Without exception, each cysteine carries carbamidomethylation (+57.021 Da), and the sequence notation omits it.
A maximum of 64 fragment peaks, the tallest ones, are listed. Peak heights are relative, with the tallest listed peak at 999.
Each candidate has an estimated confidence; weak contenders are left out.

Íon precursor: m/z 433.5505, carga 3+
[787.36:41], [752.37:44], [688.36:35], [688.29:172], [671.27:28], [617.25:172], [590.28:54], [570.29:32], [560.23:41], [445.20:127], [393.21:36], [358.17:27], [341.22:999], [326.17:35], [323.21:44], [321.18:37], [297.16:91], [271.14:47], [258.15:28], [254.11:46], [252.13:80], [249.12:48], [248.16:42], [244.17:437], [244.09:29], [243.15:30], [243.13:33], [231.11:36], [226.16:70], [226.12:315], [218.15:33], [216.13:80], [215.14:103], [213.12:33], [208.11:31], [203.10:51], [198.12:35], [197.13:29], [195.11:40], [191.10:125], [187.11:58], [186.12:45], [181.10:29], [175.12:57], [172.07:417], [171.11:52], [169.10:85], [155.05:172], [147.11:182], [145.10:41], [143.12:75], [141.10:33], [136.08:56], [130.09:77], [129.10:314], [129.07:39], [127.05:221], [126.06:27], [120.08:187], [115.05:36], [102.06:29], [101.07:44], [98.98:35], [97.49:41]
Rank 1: GNVAGDSKNDPPK - 99%
Elemental formula: C53H87N17O21; Calculated monoisotopic mass: 1297.6262 Da; Mass error: +2.6 ppm; Bonds covered: 7 of 12; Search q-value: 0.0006
Identified fragments: int(AG-CO) = 101.07, int(AG) = 129.07, y1-H2O = 129.10, y1-NH3 = 130.09, y1 = 147.11, b2-NH3 = 155.05, y3 2+ = 171.11, b2 = 172.07, int(PP) = 195.11, int(SK-H2O) = 198.12, int(SK) = 216.13, y2-H2O = 226.16, a3 = 243.15, int(AGD) = 244.09, y2 = 244.17, b3-NH3 = 254.11, b3 = 271.14, y3-H2O = 323.21, y3 = 341.22, int(KND) = 358.17, y7 2+ = 393.21, int(DSKN) = 445.20, y5 = 570.29

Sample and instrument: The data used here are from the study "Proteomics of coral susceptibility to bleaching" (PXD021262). Sample details: organism: Montipora capitata; material: coral tissue and skeletal matrix. Digestion was done with trypsin. Fragmentation: HCD; instrument: Q Exactive.